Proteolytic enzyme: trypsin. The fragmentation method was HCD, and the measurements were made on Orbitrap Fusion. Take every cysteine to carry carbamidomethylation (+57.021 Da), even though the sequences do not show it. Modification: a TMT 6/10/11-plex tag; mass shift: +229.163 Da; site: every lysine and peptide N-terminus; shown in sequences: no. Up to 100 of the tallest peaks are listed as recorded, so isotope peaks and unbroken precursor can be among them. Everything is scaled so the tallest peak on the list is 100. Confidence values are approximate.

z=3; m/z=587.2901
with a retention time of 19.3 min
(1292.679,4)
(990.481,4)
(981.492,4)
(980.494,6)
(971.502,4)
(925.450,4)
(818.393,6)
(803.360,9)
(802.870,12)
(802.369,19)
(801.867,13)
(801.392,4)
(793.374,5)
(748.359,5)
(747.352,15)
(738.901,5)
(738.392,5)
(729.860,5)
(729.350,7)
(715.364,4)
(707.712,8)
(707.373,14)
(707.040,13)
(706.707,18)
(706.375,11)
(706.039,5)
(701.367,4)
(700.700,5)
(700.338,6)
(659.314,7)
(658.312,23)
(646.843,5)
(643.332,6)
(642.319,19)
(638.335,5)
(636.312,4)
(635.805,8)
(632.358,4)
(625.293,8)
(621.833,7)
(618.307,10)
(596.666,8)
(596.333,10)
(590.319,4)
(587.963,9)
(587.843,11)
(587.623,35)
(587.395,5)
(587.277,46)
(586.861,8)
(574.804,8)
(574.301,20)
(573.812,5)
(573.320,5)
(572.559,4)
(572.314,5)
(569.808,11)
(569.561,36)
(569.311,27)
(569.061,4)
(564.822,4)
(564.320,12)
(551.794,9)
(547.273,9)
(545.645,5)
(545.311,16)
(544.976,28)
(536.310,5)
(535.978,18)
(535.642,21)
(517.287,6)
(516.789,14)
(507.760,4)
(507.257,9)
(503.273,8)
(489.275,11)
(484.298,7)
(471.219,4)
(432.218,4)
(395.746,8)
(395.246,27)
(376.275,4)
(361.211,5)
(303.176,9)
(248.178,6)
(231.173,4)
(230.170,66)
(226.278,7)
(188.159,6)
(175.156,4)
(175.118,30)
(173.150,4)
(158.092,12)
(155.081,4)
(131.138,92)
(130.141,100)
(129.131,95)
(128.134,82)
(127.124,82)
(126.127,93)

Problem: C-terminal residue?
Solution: R (arginine).

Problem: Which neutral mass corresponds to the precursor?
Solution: 1758.848 Da, obtained as 3 × (m/z − 1.00728).

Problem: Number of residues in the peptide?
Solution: Residues: 14.

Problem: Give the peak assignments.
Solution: 175.118 is y1+; 303.176 is y3+; 432.218 is y4+; 658.312 is y6+; 507.257 is y9++; 635.805 is y12++; 700.338 is y13++; 361.211 is b1+; 547.273 is b3+; 618.307 is b4+; 747.352 is b5+; 818.393 is b6+; 729.350 is b11++; 793.374 is b13++; 158.092 is y1-NH3+; 925.450 is y8-NH3+; 230.170 is tag ion; 126.127 is reporter ion; 127.124 is reporter ion; 128.134 is reporter ion; 129.131 is reporter ion; 130.141 is reporter ion; 131.138 is reporter ion; 231.173 is tag ion isotope; 507.760 is y9++ isotope; 636.312 is y12++ isotope; 659.314 is y6+ isotope; 748.359 is b5+ isotope

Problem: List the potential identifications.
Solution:
1. MEGAEAQRPEEAGR	99%